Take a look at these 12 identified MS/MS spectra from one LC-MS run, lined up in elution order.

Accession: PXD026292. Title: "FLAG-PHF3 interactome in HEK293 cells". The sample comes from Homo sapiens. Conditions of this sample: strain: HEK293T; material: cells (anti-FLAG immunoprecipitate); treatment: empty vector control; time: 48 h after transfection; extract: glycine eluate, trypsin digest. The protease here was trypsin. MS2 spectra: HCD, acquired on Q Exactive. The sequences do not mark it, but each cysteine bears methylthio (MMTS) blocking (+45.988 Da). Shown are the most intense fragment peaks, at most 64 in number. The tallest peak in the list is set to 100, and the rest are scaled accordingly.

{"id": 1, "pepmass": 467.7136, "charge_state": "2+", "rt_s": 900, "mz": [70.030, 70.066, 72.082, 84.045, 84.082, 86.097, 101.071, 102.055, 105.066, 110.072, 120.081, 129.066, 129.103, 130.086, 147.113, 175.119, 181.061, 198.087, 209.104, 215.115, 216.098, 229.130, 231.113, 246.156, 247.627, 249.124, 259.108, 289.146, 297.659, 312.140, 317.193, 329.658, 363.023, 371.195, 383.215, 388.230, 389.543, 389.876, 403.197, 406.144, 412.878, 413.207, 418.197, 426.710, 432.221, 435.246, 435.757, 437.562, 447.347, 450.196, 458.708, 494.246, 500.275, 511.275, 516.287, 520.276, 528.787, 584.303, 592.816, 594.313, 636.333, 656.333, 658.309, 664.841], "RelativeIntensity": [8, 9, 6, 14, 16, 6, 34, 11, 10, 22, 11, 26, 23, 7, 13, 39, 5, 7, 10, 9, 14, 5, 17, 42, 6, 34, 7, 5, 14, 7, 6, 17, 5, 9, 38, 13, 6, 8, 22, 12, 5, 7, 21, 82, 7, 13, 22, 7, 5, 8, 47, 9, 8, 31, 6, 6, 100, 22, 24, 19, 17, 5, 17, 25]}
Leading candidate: EFM(+15.99)QHAR
Match probability: 99%
Annotation: 84.045 -> immonium E-H2O | 101.071 -> immonium Q | 102.055 -> a1 | 110.072 -> immonium H | 120.081 -> immonium F | 175.119 -> y1 | 229.130 -> y2-NH3 | 246.156 -> y2 | 247.627 -> y4-NH3^2+ | 249.124 -> a2 | 259.108 -> b2-H2O | 297.659 -> y5-CH4SO^2+ | 329.658 -> y5^2+ | 371.195 -> y6-CH4SO^2+ | 383.215 -> y3 | 403.197 -> y6^2+ | 406.144 -> b3-H2O | 458.708 -> p-H2O^2+ | 494.246 -> y4-NH3 | 511.275 -> y4 | 594.313 -> y5-CH4SO | 658.309 -> y5

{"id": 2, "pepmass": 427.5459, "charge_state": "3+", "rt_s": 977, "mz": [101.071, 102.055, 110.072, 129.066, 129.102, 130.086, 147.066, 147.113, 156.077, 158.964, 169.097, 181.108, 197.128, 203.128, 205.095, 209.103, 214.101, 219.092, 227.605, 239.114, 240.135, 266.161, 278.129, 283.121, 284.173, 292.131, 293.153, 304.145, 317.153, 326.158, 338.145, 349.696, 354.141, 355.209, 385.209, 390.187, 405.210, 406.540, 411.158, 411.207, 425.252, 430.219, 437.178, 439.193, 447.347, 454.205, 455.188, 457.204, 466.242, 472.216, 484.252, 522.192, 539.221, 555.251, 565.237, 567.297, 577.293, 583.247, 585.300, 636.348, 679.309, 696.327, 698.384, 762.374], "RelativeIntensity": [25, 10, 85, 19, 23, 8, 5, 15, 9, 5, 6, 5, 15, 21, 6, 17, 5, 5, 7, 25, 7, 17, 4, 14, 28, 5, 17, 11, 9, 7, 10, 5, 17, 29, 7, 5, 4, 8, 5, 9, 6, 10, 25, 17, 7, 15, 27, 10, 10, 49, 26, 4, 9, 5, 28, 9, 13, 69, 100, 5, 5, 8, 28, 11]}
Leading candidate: HTDTQITEAHK
Match probability: 99%
Annotation: 101.071 -> immonium Q | 102.055 -> immonium E | 110.072 -> immonium H | 129.102 -> y1-H2O | 130.086 -> y1-NH3 | 147.113 -> y1 | 181.108 -> internal-AH-CO | 209.103 -> internal-AH | 219.092 -> b4-H2O^2+ | 239.114 -> b2 | 266.161 -> y2-H2O | 283.121 -> b5-H2O^2+ | 284.173 -> y2 | 292.131 -> b5^2+ | 293.153 -> y5^2+ | 338.145 -> internal-EAH | 349.696 -> y6^2+ | 354.141 -> b3 | 355.209 -> y3 | 390.187 -> b7-H2O^2+ | 405.210 -> y7-NH3^2+ | 437.178 -> b4-H2O | 439.193 -> internal-TEAH | 455.188 -> b4 | 466.242 -> y4-H2O | 484.252 -> y4 | 555.251 -> a5 | 565.237 -> b5-H2O | 583.247 -> b5 | 585.300 -> y5 | 679.309 -> b6-NH3 | 696.327 -> b6 | 698.384 -> y6

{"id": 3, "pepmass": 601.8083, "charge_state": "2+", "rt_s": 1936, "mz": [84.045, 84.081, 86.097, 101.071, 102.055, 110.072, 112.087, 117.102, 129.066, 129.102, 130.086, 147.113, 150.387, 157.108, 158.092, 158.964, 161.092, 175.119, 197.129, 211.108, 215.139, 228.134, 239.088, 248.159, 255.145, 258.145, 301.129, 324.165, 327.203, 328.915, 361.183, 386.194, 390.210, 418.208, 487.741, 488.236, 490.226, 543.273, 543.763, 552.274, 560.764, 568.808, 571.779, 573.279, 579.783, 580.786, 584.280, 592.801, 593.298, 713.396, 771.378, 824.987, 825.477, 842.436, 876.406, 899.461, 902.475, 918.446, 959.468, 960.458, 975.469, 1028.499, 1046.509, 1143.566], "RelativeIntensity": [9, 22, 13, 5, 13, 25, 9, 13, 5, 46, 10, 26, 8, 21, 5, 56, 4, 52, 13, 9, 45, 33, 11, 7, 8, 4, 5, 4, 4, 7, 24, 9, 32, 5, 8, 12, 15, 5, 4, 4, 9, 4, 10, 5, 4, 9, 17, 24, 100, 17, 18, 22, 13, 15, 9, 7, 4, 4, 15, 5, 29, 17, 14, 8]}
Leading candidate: RQVSIEEGER
Match probability: 99%
Annotation: 84.045 -> immonium E-H2O | 86.097 -> immonium L/I | 101.071 -> immonium Q | 102.055 -> immonium E | 112.087 -> immonium R-NH3 | 157.108 -> y1-H2O | 158.092 -> y1-NH3 | 175.119 -> y1 | 301.129 -> y5-H2O^2+ | 361.183 -> y3 | 490.226 -> y4 | 592.801 -> p-H2O^2+ | 593.298 -> p-NH3^2+ | 713.396 -> b6 | 842.436 -> b7 | 899.461 -> b8 | 918.446 -> y8 | 1028.499 -> b9 | 1046.509 -> y9

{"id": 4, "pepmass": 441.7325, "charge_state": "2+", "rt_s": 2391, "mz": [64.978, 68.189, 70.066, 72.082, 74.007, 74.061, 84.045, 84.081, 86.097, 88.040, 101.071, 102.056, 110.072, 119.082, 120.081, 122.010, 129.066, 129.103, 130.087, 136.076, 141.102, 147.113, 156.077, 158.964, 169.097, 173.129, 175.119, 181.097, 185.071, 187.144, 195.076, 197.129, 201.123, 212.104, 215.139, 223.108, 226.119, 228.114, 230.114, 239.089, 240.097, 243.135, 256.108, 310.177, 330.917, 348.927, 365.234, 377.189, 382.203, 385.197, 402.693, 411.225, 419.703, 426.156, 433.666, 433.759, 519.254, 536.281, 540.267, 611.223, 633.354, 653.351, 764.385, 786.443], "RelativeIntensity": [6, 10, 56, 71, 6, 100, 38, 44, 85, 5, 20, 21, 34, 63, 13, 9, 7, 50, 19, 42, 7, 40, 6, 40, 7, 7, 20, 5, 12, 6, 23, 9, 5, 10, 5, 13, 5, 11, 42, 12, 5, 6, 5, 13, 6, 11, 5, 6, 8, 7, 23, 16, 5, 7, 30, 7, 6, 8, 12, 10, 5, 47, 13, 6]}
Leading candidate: TQLETYK
Match probability: 99%
Annotation: 74.061 -> a1 | 84.045 -> immonium E-H2O | 84.081 -> immonium K-NH3 | 86.097 -> immonium L/I | 101.071 -> immonium Q | 102.056 -> immonium E | 129.103 -> y1-H2O | 130.087 -> y1-NH3 | 136.076 -> immonium Y | 147.113 -> y1 | 212.104 -> b2-H2O | 230.114 -> b2 | 310.177 -> y2 | 382.203 -> y6-H2O^2+ | 411.225 -> y3 | 540.267 -> y4 | 653.351 -> y5 | 764.385 -> y6-NH3

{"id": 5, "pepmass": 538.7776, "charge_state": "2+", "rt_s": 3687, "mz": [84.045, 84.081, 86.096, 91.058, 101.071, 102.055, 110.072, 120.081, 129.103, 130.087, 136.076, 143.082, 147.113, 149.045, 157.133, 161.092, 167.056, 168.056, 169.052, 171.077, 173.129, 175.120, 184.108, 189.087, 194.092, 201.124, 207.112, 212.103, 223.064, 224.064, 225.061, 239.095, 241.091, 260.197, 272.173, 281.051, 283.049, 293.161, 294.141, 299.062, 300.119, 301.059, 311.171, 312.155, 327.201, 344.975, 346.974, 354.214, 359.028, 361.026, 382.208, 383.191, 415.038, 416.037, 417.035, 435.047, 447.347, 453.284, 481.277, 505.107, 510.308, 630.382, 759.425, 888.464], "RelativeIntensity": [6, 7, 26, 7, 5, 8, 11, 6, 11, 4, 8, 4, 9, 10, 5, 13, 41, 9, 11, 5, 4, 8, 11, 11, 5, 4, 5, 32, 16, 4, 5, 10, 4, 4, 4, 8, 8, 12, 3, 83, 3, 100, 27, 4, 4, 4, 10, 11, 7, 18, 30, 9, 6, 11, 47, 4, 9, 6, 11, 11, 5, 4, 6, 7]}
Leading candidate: TSEEELQLK
Match probability: 90%
Annotation: 84.045 -> immonium E-H2O | 84.081 -> immonium K-NH3 | 86.096 -> immonium L/I | 101.071 -> immonium Q | 102.055 -> immonium E | 129.103 -> y1-H2O | 130.087 -> y1-NH3 | 147.113 -> y1 | 161.092 -> a2 | 171.077 -> b2-H2O | 189.087 -> b2 | 260.197 -> y2 | 300.119 -> b3-H2O | 630.382 -> y5 | 759.425 -> y6 | 888.464 -> y7

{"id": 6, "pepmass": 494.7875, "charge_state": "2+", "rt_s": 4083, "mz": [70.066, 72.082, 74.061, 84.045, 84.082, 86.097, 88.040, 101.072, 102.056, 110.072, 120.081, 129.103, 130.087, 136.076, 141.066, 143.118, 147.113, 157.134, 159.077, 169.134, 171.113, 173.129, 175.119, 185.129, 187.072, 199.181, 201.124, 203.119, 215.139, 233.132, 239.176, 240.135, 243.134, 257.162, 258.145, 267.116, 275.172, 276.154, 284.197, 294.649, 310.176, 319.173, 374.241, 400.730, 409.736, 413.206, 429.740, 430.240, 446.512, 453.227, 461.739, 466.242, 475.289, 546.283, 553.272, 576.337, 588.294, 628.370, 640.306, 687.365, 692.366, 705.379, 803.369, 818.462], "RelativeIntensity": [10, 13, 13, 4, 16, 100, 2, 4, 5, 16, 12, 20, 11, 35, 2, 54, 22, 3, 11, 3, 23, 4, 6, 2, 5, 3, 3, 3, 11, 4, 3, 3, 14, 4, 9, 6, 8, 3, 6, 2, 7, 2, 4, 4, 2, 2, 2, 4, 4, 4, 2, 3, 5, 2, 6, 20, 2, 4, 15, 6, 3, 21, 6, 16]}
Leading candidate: GLLETTVQK
Match probability: 99%
Annotation: 72.082 -> immonium V | 74.061 -> immonium T | 84.045 -> immonium E-H2O | 84.082 -> immonium K-NH3 | 86.097 -> immonium L/I | 101.072 -> immonium Q | 102.056 -> immonium E | 129.103 -> y1-H2O | 130.087 -> y1-NH3 | 143.118 -> a2 | 147.113 -> y1 | 171.113 -> b2 | 173.129 -> internal-TV-CO | 201.124 -> internal-TV | 215.139 -> internal-LE-CO | 243.134 -> internal-LE | 257.162 -> y2-H2O | 258.145 -> y2-NH3 | 275.172 -> y2 | 284.197 -> b3 | 374.241 -> y3 | 400.730 -> y7-H2O^2+ | 409.736 -> y7^2+ | 475.289 -> y4 | 576.337 -> y5 | 687.365 -> y6-H2O | 705.379 -> y6 | 818.462 -> y7

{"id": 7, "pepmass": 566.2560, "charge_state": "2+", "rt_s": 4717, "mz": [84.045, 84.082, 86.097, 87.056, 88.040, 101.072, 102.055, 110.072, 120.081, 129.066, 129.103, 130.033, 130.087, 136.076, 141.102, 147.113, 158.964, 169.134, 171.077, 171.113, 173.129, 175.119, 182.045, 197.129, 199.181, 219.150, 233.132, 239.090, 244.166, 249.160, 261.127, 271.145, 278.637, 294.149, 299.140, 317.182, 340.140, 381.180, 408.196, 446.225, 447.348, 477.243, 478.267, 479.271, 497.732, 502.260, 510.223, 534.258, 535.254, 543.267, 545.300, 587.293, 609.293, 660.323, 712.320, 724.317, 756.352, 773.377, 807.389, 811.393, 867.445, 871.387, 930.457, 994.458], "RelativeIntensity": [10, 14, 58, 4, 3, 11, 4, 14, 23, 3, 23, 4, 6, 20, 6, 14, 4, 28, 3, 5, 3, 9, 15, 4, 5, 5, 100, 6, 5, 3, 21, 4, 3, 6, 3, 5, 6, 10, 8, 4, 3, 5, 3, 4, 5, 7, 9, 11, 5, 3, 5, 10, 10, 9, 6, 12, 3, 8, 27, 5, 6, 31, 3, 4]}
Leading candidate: M(+15.99)IFDVESM(+15.99)K
Match probability: 99%
Annotation: 84.045 -> immonium E-H2O | 84.082 -> immonium K-NH3 | 86.097 -> immonium L/I | 88.040 -> immonium D | 102.055 -> immonium E | 120.081 -> immonium F | 129.103 -> y1-H2O | 130.087 -> y1-NH3 | 147.113 -> y1 | 197.129 -> b2-CH4SO | 233.132 -> a2 | 261.127 -> b2 | 294.149 -> y2 | 317.182 -> y3-CH4SO | 381.180 -> y3 | 408.196 -> b3 | 446.225 -> y4-CH4SO | 510.223 -> y4 | 534.258 -> p-CH4SO^2+ | 609.293 -> y5 | 660.323 -> y6-CH4SO | 724.317 -> y6 | 807.389 -> y7-CH4SO | 871.387 -> y7

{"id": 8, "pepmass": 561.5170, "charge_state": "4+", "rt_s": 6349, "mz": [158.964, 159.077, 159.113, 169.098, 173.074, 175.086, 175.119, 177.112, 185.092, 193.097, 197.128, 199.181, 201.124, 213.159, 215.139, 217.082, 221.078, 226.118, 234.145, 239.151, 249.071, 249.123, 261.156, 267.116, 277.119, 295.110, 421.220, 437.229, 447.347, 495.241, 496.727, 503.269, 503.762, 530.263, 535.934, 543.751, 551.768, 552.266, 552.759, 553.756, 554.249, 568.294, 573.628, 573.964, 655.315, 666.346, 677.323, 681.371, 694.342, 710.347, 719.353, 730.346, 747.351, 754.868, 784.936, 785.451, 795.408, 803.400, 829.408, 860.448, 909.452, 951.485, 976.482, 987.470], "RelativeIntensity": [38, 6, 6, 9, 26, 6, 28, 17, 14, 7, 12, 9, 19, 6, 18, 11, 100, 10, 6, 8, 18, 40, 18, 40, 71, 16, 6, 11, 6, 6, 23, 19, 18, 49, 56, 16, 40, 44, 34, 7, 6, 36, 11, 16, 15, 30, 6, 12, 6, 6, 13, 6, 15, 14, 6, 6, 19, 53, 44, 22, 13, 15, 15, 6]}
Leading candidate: CVFELPAENDKPHDVEINK
Match probability: 90%
Annotation: 221.078 -> a2 | 249.071 -> b2 | 261.156 -> y2 | 535.934 -> y14^3+ | 573.628 -> y15^3+ | 573.964 -> y15^3+ isotope | 710.347 -> y12-H2O^2+ | 719.353 -> y12^2+ | 754.868 -> y13^2+ | 803.400 -> y14^2+ | 951.485 -> y8

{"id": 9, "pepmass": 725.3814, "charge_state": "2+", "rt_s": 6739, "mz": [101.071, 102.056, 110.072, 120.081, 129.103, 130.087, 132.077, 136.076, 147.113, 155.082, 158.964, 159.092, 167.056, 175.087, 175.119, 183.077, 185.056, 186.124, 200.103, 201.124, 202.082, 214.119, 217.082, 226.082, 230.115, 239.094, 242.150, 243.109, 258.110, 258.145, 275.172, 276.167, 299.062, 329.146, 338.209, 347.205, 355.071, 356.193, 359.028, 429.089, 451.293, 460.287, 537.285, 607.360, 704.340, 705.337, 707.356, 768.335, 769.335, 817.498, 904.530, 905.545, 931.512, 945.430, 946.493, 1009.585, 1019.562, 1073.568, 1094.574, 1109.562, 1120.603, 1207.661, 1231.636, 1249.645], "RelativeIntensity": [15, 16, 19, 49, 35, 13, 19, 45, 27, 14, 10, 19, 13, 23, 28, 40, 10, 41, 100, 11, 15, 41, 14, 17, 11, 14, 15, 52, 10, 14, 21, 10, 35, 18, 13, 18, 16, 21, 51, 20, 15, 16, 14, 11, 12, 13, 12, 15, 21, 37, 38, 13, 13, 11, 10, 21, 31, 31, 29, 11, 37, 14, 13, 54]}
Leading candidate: AQETDSPLFLATR as its M+1 isotope
Match probability: 90%
Annotation: 101.071 -> immonium Q | 102.056 -> immonium E | 120.081 -> immonium F | 175.119 -> y1 | 183.077 -> b2-NH3 | 200.103 -> b2 | 276.167 -> y2 | 329.146 -> b3 | 347.205 -> y3 | 460.287 -> y4 | 607.360 -> y5 | 817.498 -> y7 | 904.530 -> y8 | 1019.562 -> y9 | 1120.603 -> y10 | 1231.636 -> y11-H2O | 1249.645 -> y11

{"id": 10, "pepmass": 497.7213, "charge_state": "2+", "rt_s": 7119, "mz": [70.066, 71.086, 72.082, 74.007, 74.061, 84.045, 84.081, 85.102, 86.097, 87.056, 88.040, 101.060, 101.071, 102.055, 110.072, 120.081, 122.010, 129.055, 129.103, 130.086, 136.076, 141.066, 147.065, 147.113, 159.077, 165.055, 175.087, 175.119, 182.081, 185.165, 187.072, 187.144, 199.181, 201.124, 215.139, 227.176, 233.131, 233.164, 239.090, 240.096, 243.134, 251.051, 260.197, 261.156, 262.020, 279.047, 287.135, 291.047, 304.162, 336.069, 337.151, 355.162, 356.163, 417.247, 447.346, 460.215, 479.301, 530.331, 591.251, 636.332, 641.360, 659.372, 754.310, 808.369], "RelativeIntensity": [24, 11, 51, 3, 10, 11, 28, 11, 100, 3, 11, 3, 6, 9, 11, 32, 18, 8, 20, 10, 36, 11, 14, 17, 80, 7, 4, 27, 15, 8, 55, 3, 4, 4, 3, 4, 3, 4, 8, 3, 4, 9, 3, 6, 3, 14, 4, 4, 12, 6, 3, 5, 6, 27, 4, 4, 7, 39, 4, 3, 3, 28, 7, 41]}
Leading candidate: DACELIER
Match probability: 99%
Annotation: 84.045 -> immonium E-H2O | 86.097 -> immonium L/I | 88.040 -> a1 | 102.055 -> immonium E | 159.077 -> a2 | 175.119 -> y1 | 187.072 -> b2 | 199.181 -> internal-LI-CO | 215.139 -> internal-EL-CO | 227.176 -> internal-LI | 243.134 -> internal-EL | 251.051 -> internal-CE-CO | 279.047 -> internal-CE | 287.135 -> y2-NH3 | 304.162 -> y2 | 336.069 -> b3 | 417.247 -> y3 | 530.331 -> y4 | 641.360 -> y5-H2O | 659.372 -> y5 | 808.369 -> y6

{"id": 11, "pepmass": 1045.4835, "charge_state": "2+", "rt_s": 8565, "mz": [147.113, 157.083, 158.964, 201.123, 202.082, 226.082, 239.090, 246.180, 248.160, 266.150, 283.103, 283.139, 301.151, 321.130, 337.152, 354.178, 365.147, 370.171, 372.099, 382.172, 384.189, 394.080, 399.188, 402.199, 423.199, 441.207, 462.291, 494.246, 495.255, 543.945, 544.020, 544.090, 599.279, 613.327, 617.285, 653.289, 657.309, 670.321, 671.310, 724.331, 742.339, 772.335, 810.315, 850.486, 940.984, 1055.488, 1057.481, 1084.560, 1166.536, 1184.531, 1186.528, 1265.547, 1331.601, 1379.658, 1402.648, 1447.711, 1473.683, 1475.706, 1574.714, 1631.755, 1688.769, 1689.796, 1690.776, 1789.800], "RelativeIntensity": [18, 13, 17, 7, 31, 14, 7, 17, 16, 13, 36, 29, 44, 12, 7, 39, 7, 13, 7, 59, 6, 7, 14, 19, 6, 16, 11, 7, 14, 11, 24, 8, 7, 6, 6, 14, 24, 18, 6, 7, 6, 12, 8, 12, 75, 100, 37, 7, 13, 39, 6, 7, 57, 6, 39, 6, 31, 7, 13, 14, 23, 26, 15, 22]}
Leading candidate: NSVTGGTAAFEPSVDYCVVK
Match probability: 99%
Annotation: 147.113 -> y1 | 201.123 -> internal-VT | 202.082 -> b2 | 246.180 -> y2 | 283.139 -> b3-H2O | 301.151 -> b3 | 384.189 -> b4-H2O | 399.188 -> internal-PSVD | 402.199 -> b4 | 441.207 -> b5-H2O | 494.246 -> y4 | 599.279 -> b7-H2O | 617.285 -> b7 | 657.309 -> y5 | 670.321 -> b8-H2O | 742.339 -> b9-NH3 | 772.335 -> y6 | 1055.488 -> y9 | 1184.531 -> y10 | 1331.601 -> y11 | 1402.648 -> y12 | 1473.683 -> y13 | 1574.714 -> y14 | 1631.755 -> y15 | 1688.769 -> y16 | 1789.800 -> y17

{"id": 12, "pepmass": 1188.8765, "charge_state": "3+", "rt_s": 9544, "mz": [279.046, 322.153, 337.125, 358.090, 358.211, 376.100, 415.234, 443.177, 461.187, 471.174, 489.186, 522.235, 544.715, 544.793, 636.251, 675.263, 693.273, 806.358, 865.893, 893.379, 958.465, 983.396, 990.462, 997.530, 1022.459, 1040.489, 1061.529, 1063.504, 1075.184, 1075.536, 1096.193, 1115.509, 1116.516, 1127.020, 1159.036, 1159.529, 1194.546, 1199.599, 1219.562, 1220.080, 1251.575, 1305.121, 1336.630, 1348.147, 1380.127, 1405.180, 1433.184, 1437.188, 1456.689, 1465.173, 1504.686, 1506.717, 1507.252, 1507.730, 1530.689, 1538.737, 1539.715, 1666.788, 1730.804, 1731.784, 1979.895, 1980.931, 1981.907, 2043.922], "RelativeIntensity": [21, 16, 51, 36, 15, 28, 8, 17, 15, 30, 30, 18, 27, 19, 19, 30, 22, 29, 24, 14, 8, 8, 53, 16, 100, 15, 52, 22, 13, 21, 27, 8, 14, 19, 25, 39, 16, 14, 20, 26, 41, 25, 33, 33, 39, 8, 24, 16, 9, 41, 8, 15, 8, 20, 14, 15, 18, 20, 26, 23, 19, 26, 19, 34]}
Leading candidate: ECPLFGLSGINASSVPTDGSGPSM(+15.99)HPSELIAEM(+15.99)R
Match probability: 90%
Annotation: 279.046 -> b2 | 322.153 -> y2 | 358.090 -> b3-H2O | 358.211 -> internal-PLF | 376.100 -> b3 | 415.234 -> internal-PLFG | 461.187 -> a4 | 471.174 -> b4-H2O | 489.186 -> b4 | 522.235 -> y4 | 636.251 -> b5 | 675.263 -> b6-H2O | 693.273 -> b6 | 806.358 -> b7 | 865.893 -> y16^2+ | 893.379 -> b8 | 990.462 -> y19-CH4SO^2+ | 997.530 -> y9-CH4SO | 1022.459 -> y19^2+ | 1061.529 -> y9 | 1063.504 -> b10 | 1096.193 -> y32^3+ | 1115.509 -> y21^2+ | 1127.020 -> y22-CH4SO^2+ | 1159.036 -> y22^2+ | 1159.529 -> b11-H2O | 1194.546 -> y23^2+ | 1219.562 -> y24-CH4SO^2+ | 1251.575 -> y24^2+ | 1336.630 -> y26^2+ | 1380.127 -> y27^2+ | 1433.184 -> y29-CH4SO^2+ | 1456.689 -> y29-NH3^2+ | 1465.173 -> y29^2+ | 1504.686 -> b15-NH3 | 1506.717 -> y30-CH4SO^2+ | 1538.737 -> y30^2+ | 1666.788 -> y16-CH4SO | 1730.804 -> y16 | 2043.922 -> y19